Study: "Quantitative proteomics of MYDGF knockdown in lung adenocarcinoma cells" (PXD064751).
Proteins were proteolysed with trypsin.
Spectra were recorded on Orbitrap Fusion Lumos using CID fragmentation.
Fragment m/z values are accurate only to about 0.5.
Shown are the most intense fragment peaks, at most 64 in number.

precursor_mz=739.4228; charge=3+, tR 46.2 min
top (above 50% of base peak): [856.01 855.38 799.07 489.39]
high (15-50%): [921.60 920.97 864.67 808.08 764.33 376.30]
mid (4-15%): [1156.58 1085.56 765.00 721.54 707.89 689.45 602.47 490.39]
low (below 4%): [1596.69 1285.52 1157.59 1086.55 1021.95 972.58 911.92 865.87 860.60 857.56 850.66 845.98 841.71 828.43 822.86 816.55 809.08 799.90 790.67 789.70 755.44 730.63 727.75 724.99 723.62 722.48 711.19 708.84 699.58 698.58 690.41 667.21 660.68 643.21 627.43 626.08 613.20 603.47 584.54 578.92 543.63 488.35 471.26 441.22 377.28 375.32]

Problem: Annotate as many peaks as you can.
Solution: 376.30 (y1 +K(tmt)), 707.89 (y9++), 764.33 (y10++ +L), 689.45 (b5), 856.01 (b13++), 920.97 (b14++ +E), 488.35 (y2-NH3), 755.44 (y10-H2O++), 602.47 (y3 or b4), 799.07 (b12-H2O++ or y11-H2O++), 808.08 (y11++ or b12++), 377.28 (y1 isotope), 690.41 (b5 isotope)

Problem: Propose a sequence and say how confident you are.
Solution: (tmt)-TVATSLQHLRDYPEK(tmt) 0.98

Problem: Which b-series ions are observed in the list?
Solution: b5, b13 and b14.